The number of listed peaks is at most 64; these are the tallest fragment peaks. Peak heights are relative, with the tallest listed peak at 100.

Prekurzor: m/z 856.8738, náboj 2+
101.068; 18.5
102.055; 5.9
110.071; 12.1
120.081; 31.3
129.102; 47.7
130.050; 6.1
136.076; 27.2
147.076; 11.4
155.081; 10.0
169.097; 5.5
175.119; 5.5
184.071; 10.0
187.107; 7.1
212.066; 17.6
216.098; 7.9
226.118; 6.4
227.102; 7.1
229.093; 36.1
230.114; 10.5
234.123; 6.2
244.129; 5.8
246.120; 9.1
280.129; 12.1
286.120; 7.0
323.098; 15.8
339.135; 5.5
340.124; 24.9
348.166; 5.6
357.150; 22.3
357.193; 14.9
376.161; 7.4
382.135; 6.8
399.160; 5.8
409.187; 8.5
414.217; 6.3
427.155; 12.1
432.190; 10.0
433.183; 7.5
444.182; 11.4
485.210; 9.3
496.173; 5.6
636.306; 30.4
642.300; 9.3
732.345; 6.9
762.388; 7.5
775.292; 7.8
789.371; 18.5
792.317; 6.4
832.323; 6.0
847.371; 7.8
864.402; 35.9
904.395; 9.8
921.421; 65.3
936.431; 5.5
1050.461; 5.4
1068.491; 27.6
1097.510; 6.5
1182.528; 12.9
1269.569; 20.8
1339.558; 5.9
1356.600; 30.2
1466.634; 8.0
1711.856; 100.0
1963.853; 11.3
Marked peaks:
  280.129 y3 +FGG
  636.306 y7
  864.402 y9 +PM
  921.421 y10 +G
  1068.491 y11 +F
  1182.528 y12 +N
  1269.569 y13 +S
  1356.600 y14 +S
  229.093 b2 +NN
  357.150 b3 +Q
  444.182 b4 +S
  792.317 b7 +SNF
  376.161 y4-H2O
  847.371 y9-NH3
  904.395 y10-NH3
  1339.558 y14-NH3
  1466.634 y15-H2O
  212.066 b2-NH3
  339.135 b3-H2O
  340.124 b3-NH3
  427.155 b4-NH3
  775.292 b7-NH3
  832.323 b8-NH3
  155.081 int. GP
  216.098 int. QS
  286.120 int. GPM
  357.193 int. PMK
  414.217 int. GPMK
  120.081 immonium F
Ranking:
* NNQSSNFGPMKGGNFGG	99%
Formula: C71H105N23O25S | Calculated mass: 1711.7373 Da | Intensity explained: 53% | Source protein: Heterogeneous nuclear ribonucleoprotein A1 (Hnrnpa1, P49312) | Location: 267-283 | Taxon: Mus musculus | Observed mass: 1711.733 Da | Residues the ladder does not order: P9-M10, K11-N14, F15-G17

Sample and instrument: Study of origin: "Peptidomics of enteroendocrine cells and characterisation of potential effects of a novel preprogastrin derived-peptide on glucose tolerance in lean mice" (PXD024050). The specimen is from Mus musculus. These peptides were analyzed without prior protease digestion. The experiment used Q Exactive as its mass spectrometer.